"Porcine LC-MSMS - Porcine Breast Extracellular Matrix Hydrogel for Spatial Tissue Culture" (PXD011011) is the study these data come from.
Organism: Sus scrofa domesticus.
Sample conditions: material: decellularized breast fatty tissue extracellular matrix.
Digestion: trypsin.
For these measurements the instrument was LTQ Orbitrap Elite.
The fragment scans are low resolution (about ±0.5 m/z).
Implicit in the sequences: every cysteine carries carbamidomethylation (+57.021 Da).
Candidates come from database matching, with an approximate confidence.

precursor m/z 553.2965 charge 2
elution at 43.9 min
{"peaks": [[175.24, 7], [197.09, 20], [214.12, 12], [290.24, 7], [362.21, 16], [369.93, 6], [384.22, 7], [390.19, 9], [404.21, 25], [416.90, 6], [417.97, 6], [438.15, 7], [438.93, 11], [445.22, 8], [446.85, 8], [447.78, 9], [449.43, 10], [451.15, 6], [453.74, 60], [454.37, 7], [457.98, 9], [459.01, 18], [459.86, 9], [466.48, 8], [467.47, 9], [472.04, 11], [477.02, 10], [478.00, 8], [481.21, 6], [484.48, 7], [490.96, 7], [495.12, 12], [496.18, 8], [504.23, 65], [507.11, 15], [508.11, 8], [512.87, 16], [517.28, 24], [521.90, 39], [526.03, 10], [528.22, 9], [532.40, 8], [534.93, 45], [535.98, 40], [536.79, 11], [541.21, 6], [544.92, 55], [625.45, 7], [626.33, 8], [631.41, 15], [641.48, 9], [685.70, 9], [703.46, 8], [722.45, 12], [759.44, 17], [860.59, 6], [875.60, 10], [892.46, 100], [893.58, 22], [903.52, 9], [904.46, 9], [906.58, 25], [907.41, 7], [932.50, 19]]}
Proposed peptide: GRP(+15.99)GPPGPAGAR, moderate
Neutral mass: 1104.578 Da
Peak assignments: {"y1": 175.24, "b2-NH3": 197.09, "b2": 214.12, "b4": 384.22, "y9²⁺": 390.19, "y10²⁺": 446.85, "y5-NH3": 454.37, "b5": 481.21, "y6": 528.22, "y7": 625.45, "y8": 722.45, "b10": 860.59, "y10": 892.46, "y10 iso1": 893.58}